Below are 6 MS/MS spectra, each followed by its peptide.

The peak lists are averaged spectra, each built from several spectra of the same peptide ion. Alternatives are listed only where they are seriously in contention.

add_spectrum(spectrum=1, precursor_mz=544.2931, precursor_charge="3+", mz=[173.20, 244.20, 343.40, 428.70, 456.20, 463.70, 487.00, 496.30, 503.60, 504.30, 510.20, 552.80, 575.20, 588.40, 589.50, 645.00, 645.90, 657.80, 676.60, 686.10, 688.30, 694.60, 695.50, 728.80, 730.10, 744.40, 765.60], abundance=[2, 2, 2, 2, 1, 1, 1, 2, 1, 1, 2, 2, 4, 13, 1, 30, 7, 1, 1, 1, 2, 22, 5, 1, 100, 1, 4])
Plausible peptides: {"TAAVLAVTEVREEDK": "99%"}
Assignments:
y13(2+) 730.10
y11(2+) 645.00
y12(2+) 694.60
y10(2+) 588.40
y14(2+) 765.60
y9(2+) 552.80

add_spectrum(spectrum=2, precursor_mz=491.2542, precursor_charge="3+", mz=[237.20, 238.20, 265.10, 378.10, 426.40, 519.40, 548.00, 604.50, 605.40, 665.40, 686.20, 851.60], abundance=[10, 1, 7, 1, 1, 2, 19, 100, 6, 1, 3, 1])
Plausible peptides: {"TYLGWWGHLGGPK": "99%"}
Assignments:
y11(2+) 604.50
y10(2+) 548.00
a2 237.20
b2 265.10
y12(2+) 686.20
y7 665.40
y8 851.60

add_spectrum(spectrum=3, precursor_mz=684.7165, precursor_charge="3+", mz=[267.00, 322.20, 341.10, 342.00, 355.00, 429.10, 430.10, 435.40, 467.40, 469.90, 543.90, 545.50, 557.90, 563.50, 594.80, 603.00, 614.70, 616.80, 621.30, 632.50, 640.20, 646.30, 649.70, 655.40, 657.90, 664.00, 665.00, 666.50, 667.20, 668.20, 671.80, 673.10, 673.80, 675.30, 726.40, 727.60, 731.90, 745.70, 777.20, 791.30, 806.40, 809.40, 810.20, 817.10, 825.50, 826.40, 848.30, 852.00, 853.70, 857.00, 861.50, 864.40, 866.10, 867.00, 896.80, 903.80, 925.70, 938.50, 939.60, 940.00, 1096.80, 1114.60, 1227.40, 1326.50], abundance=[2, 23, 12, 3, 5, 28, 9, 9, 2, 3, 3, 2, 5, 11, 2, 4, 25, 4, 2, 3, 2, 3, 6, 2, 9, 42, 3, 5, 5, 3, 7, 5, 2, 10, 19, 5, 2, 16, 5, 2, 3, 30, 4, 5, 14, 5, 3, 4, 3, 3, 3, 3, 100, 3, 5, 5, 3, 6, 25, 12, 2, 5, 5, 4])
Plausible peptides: {"TVISPITLLQC(cam)FFPLFR": "90%"}
Assignments:
b15(2+) 866.10
b14(2+) 809.40
b16(2+) 939.60
y9(2+) 614.70
y2 322.20
b8 825.50
y3 435.40
y8 1114.60
y8(2+) 557.90
b9(2+) 469.90
b15-H2O(2+) 857.00

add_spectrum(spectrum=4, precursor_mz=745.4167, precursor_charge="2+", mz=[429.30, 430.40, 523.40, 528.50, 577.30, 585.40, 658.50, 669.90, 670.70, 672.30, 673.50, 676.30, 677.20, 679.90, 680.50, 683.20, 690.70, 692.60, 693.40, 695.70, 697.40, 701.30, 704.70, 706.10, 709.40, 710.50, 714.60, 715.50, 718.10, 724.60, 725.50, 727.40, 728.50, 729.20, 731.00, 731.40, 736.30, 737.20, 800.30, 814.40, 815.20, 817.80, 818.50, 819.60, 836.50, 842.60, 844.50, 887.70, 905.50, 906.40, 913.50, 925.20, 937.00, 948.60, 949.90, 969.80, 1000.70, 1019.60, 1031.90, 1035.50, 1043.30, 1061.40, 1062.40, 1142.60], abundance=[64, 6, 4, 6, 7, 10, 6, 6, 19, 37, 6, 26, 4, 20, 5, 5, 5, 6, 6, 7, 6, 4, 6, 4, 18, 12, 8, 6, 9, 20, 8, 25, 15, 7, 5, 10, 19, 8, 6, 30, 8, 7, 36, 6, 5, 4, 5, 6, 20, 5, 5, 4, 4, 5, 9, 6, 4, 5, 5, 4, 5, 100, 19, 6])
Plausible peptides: {"YAIASAVAASGVPSLL": "90%"}
Assignments:
b12 1061.40
y4 429.30
y7 672.30
b9 818.50
y9 814.40
b7 676.30
b10 905.50
b12 13C 1062.40
parent-H2O(2+) 736.30
y6 585.40
b6 577.30
y4 13C 430.40
y5 528.50
b9 13C 819.60
y13 1142.60
b10 13C 906.40
y10 913.50
b7 13C 677.20

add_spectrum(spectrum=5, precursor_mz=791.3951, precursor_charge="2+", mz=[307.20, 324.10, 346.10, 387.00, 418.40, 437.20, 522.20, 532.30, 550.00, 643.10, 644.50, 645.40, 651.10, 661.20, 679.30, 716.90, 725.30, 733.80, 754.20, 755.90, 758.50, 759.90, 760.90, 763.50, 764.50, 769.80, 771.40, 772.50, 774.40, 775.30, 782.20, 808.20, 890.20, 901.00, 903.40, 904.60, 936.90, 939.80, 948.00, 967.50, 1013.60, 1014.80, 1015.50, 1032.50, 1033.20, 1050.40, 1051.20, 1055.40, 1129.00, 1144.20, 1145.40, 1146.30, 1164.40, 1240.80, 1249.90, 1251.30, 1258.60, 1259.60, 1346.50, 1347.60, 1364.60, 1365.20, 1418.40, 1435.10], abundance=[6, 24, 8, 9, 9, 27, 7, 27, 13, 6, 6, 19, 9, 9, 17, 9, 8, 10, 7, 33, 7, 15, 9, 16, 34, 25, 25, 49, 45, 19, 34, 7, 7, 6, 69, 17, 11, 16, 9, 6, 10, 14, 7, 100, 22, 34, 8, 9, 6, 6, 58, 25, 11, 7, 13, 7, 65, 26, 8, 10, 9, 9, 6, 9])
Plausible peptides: {"YC(cam)LLEEELNSIAK": "99%"}
Assignments:
y9 1032.50
y8 903.40
y11 1258.60
y10 1145.40
y7 774.40
b8 1050.40
parent-H2O(2+) 782.20
y5 532.30
b3 437.20
y11 13C 1259.60
y10 13C 1146.30
b2 324.10
y7 13C 775.30
y6 645.40
b5 679.30
y8 13C 904.60
b9 1164.40
b11-NH3 1347.60
b5-H2O 661.20
y4 418.40
b11 1364.60
b11-H2O 1346.50
b6 808.20
y9-NH3 1015.50
a4 522.20
y11-H2O 1240.80

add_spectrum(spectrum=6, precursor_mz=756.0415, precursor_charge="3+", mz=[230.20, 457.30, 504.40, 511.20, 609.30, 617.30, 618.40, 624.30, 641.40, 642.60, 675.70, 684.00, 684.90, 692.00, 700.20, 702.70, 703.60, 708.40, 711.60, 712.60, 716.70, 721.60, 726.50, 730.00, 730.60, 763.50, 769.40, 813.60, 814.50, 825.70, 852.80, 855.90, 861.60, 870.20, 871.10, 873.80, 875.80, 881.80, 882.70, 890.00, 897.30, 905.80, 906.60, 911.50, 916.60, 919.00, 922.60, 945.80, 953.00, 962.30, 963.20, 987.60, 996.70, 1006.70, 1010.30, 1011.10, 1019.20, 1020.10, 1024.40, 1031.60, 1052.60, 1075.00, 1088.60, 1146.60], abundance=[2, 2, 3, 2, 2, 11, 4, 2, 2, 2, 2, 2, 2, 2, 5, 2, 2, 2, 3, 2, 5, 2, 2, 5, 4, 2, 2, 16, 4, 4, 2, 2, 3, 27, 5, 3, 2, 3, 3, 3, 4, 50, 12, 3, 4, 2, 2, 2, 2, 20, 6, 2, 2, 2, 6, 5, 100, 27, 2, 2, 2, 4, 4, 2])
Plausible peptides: {"TQNLAINLDHDDWILNDGAK": "99%"}
Assignments:
y18(2+) 1019.20
y16(2+) 905.80
y15(2+) 870.20
y17(2+) 962.30
y14(2+) 813.60
y6 617.30
y12(2+) 700.20
y7 730.60
y8 916.60
b14(2+) 825.70
y5 504.40
b2 230.20
y11(2+) 642.60
b17(2+) 996.70
b6 641.40
y10 1146.60

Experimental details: The biological source of the sample is Schizosaccharomyces pombe. Fragmentation used: CID. The fragment scans are low resolution (about ±0.5 m/z).